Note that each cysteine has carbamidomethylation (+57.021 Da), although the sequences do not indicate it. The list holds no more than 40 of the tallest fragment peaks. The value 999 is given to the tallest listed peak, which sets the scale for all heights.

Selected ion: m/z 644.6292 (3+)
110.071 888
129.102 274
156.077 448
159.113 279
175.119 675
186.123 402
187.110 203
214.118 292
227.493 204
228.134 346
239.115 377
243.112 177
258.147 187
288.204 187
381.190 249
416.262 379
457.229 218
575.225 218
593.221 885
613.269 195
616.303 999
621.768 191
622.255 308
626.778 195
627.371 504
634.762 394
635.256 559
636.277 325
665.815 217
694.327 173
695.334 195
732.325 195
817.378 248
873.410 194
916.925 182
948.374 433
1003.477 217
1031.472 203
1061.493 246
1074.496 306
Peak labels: 110.071 immonium H; 156.077 y1; 159.113 a2; 187.110 b2; 239.115 y2-H2O; 381.190 int. HDK; 621.768 y11-NH3 2+; 665.815 y12 2+; 1031.472 y9
Assignment: VSSDNVADLHDKYSGSTH
Estimated probability: 60%
Competing matches: n/a

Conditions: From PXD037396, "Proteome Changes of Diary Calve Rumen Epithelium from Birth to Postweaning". Species: Bos taurus. Sample conditions: strain: Holstein; material: rumen epithelium. Proteins were cut into peptides with trypsin. Fragmentation: HCD; instrument: Q Exactive HF.